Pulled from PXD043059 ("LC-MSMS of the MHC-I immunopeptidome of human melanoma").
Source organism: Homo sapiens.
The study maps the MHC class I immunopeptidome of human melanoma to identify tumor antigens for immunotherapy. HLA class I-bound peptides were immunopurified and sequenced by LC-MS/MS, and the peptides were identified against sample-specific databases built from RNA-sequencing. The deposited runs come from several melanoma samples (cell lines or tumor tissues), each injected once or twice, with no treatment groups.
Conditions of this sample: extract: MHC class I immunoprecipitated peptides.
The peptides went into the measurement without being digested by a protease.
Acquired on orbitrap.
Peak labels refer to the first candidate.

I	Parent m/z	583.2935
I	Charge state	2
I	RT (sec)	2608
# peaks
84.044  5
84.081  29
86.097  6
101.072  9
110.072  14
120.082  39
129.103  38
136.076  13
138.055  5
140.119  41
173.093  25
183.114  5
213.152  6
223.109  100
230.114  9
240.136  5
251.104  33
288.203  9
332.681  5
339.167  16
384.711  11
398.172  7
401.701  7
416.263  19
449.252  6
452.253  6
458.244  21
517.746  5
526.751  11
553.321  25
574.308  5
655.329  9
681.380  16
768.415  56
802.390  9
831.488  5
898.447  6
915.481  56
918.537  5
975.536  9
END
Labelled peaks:
223.11  a(2)
915.48  y(7)
768.42  y(6)
120.08  imm. F
251.10  b(2)
553.32  y(4)
458.24  y(7)^2
416.26  y(3)
681.38  y(5)
110.07  imm. H
136.08  imm. Y
384.71  y(6)^2
101.07  imm. Q
288.20  y(2)
398.17  b(3)
86.10  imm. L/I
898.45  y(7)-NH3
517.75  b(8)^2
332.68  y(5)-NH3^2
84.04  imm. Q-NH3
Best candidate: SYFSQHQRI
Probability correct: 99%
Modified residues: none | Molecular formula: C52H76N16O15 | Monoisotopic mass: 1164.5676 Da | Precursor error: +4.1 ppm | Share of listed intensity explained: 64% | Bonds covered: 7 of 8 | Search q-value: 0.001 | Organism: Homo sapiens | Precursor neutral mass: 1164.572 Da